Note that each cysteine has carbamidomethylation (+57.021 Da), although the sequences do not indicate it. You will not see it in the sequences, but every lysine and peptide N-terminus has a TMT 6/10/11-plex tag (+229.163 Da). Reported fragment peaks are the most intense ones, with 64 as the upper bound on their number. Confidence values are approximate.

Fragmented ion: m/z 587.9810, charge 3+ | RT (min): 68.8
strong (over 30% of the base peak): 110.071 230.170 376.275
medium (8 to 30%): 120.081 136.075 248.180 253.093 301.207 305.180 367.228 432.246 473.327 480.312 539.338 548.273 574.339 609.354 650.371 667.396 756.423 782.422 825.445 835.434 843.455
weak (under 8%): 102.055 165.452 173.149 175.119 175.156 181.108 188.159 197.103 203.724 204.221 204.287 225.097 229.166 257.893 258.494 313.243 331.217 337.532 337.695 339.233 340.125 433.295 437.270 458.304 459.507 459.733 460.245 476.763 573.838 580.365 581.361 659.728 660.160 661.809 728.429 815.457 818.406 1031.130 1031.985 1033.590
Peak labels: 376.28 y1 +K, 539.34 y2 +Y, 667.40 y3 +Q, 782.42 y4 +D, 460.25 y5 2+ +H, 367.23 b1 +H, 480.31 b2 +L, 609.35 b3 +E, 305.18 b3 2+, 756.42 b4 +F, 843.46 b5 +S, 548.27 b7 2+ +HD, 650.37 y3-NH3, 825.45 b5-H2O, 339.23 a1, 581.36 a3, 728.43 a4, 815.46 a5, 197.10 int. SH-CO, 225.10 int. SH, 253.09 int. HD, 340.13 int. SHD, 102.06 E immonium, 110.07 H immonium, 120.08 F immonium, 136.08 Y immonium, 230.17 whole tag
Proposed peptides:
- HLEFSHDQYK: 99%
Mods: only the fixed ones; Molecular formula: C75[13C]8H122N18[15N]2O22; Calculated monoisotopic mass: 1760.9252 Da; Precursor error: -2.3 ppm; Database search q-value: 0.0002; Source protein: N-acetylneuraminate-9-phosphate synthase (Nans, Q99J77); Location: 87-96; Observed mass: 1760.921 Da

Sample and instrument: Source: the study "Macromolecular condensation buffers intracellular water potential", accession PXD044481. The sample was taken from Mus musculus. Experimental condition: material: primary lung fibroblasts; tmt channels: control, hypoosmotic, hyperosmotic, low temperature, high temperature (duplicates) mixed in one run. Cleavage enzyme: trypsin. Instrument: Q Exactive (fragmentation by HCD).